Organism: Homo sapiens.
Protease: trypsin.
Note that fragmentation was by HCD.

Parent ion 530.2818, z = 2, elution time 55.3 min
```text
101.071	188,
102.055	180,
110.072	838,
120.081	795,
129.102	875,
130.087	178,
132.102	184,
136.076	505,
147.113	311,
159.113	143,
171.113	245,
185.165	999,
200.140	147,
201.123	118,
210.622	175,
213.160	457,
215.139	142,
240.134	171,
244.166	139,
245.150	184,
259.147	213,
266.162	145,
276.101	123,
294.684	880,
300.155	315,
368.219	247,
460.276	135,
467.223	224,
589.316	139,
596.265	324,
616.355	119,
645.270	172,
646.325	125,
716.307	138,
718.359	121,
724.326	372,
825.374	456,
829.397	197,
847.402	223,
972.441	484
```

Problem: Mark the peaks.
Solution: {"132.102": "y1 +I", "460.276": "y4 +KEA", "589.316": "y5 +E", "718.359": "y6 +E", "847.402": "y7 +E", "213.160": "b2 +VL", "829.397": "y7-H2O", "185.165": "a2", "102.055": "imm. E"}

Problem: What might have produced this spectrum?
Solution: VLEEEKEAI
Posterior probability: 0.99

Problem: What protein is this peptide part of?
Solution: Microtubule-associated protein 2 (MAP2, P11137), residues 407 to 415.

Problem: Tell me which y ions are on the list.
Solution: y1, y4, y5, y6 and y7.

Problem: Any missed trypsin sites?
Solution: 1; cleavage was missed after K6.

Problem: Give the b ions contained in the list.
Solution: b2.